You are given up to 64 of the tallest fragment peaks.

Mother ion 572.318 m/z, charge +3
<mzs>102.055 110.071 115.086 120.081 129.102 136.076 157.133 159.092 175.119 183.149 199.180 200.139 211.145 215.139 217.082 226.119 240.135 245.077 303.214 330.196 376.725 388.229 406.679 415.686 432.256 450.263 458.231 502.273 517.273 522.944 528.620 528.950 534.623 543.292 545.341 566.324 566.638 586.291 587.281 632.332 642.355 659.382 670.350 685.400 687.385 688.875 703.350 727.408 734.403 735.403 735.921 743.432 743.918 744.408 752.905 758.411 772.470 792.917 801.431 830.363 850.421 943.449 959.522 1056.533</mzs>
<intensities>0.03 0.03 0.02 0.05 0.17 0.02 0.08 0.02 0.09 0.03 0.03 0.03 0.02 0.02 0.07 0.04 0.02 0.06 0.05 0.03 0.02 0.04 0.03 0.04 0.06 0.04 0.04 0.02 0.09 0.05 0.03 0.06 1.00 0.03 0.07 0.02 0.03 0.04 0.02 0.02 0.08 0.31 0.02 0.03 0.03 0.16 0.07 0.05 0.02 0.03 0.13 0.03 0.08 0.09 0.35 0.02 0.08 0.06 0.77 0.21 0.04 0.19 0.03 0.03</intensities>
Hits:
- IPQLRKEFWENVR - high
Formula: C79H123N23O20 | Calculated monoisotopic mass: 1713.9315 Da | Intensity explained: 52% | Protein's organism: Akkermansia muciniphila | Neutral mass: 1713.932 Da | Stretches of unproven order: R5-E7, N11-V12
Assigned peaks: immonium E at 102.06, immonium F at 120.08, immonium W at 159.09, y1 at 175.12, a2 at 183.15, b2 at 211.15, y3 at 388.23, y11^3 at 502.27, y4 at 517.27, y12^3 at 534.62, p-NH3^3 at 566.64, y9^2 at 632.33, y10^2 at 688.88, y5 at 703.35, y11^2 at 752.91, y12-NH3^2 at 792.92, y12^2 at 801.43, y6 at 850.42

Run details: The material is from Akkermansia muciniphila ATCC BAA-835. The sample: strain: MucT (ATCC BAA-835); material: cells; medium: basal medium; treatment: vehicle control; time: 12 h. Digestion: trypsin. Which instrument and fragmentation? Orbitrap Exploris 480 and HCD.